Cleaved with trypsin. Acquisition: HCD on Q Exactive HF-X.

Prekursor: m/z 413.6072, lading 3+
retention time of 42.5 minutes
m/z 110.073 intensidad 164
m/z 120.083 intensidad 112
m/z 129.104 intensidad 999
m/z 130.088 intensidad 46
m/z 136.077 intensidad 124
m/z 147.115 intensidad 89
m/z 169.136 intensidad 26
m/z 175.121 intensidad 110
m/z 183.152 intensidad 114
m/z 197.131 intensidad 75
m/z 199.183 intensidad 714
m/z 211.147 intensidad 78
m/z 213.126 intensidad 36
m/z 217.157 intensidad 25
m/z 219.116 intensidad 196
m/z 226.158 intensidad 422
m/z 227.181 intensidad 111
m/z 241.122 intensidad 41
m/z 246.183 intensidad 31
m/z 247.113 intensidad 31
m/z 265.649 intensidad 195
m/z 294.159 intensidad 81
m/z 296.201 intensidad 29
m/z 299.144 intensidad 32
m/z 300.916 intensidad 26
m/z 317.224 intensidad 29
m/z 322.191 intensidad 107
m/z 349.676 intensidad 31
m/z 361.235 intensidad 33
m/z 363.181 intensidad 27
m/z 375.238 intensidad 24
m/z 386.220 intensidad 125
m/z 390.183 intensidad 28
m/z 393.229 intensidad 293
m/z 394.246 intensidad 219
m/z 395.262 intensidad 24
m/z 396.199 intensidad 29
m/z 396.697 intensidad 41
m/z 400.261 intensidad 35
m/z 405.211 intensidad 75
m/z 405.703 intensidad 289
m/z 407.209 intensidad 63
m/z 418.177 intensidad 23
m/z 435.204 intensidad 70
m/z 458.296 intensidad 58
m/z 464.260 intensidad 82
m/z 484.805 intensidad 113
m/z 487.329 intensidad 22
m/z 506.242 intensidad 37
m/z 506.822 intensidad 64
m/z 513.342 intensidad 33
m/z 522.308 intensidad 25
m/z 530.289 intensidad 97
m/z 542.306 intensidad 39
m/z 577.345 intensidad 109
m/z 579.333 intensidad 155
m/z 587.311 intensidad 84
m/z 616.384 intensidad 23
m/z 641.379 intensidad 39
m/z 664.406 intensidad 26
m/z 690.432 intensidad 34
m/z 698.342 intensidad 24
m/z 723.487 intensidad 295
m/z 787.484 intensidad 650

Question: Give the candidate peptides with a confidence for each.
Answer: {"IIPKPIIAM[Oxidation]VK": "99%"}

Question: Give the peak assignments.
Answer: 129.104 [y1-H2O], 199.183 [a2], 787.484 [y7], 723.487 [y7-CH4SO], 394.246 [y7 2+], 227.181 [b2], 577.345 [y5], 147.115 [y1], 464.260 [y4], 506.822 [y9 2+], 458.296 [y8 2+], 130.088 [y1-NH3], 542.306 [int. PIIAM[Oxidation]], 641.379 [int. PIIAM[Oxidation]V], 400.261 [y4-CH4SO], 690.432 [y6], 513.342 [y5-CH4SO], 246.183 [y2]